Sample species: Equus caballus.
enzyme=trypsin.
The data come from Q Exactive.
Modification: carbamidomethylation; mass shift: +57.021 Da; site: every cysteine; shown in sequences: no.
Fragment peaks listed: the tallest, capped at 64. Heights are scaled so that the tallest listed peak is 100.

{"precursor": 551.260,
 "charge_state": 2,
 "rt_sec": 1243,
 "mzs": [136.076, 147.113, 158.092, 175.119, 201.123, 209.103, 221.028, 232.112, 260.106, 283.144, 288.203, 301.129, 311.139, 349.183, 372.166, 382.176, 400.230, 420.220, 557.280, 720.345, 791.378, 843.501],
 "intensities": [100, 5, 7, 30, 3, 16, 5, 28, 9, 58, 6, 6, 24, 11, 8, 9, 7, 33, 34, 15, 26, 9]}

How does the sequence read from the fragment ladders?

The precursor, m/z 551.260 with charge state 2+, has neutral mass 1100.505 Da.

The y series is read from the C-terminus and starts from water plus a proton (19.018):
y1 175.119: +156.101 = R
y3 349.183: +174.064 = possibly S + S
y4 420.220: +71.037 = A
y5 557.280: +137.060 = H
y6 720.345: +163.065 = Y
y7 791.378: +71.033 = A
From: last y ion; to: whole peptide (MH+); difference: 310.13 = tentatively F + Y, order unknown

Start at 1.007 (a proton) and follow the b series from the N-terminus:
b2 311.139: +310.132 = tentatively F + Y, order unknown
b3 382.176: +71.037 = A

What the steps support is <310.132>AYHA<174.064>R; they leave the rest open.

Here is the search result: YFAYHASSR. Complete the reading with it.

- YF: calculated 310.132, observed 310.132
- SS: calculated 174.064, observed 174.064
The peptide's calculated mass is 1100.504 Da.

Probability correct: 99%
Fragment assignments: 136.076 imm. Y | 283.144 a2 | 557.280 y5 | 420.220 y4 | 175.119 y1 | 791.378 y7 | 311.139 b2 | 209.103 HA internal | 720.345 y6 | 349.183 y3 | 382.176 b3 | 372.166 AYH internal | 158.092 y1-NH3 | 301.129 YH internal